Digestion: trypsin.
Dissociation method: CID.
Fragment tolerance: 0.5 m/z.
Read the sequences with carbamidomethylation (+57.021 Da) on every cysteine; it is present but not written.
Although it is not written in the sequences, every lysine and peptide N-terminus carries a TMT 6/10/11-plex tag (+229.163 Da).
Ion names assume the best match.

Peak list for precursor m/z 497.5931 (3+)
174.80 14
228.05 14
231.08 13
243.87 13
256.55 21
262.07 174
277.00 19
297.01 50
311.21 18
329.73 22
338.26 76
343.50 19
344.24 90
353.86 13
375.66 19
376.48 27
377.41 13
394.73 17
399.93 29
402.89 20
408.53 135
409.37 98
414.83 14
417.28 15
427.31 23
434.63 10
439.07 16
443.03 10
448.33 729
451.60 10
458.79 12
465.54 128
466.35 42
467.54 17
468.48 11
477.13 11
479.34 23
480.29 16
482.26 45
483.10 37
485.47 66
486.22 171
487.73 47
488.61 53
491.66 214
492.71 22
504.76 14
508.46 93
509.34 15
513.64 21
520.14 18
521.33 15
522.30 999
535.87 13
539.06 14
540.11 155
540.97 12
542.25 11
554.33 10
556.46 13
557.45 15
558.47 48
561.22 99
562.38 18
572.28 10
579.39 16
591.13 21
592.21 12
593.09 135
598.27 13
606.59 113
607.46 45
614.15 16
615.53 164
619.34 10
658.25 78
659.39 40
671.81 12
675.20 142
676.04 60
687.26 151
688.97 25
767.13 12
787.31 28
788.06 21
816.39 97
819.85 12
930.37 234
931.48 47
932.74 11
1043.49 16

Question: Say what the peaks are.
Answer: 262.07 = y2 +SR | 448.33 = y3 +W | 561.22 = y4 +L | 675.20 = y5 +N | 338.26 = y5++ | 402.89 = y6++ +E | 540.11 = b2 +FY | 687.26 = b3 +F | 344.24 = b3++ | 816.39 = b4 +E | 408.53 = b4++ | 930.37 = b5 +N | 465.54 = b5++ | 522.30 = b6++ +L | 615.53 = b7++ +W | 658.25 = y5-NH3 | 787.31 = y6-NH3 | 491.66 = p-H2O+++ | 540.97 = b2 M+1 | 562.38 = y4 M+1 | 676.04 = y5 M+1 | 931.48 = b5 M+1

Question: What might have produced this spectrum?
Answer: FYFENLWSR
Assignment confidence: 0.99
Close rivals: nothing close

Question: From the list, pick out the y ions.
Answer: y2, y3, y4, y5 and y6.

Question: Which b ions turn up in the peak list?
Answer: b2, b3, b4, b5, b6 and b7.

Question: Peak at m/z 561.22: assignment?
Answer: The annotation at m/z 561.22 is y4, which stands for the last 4 residues (LWSR), charge 1+.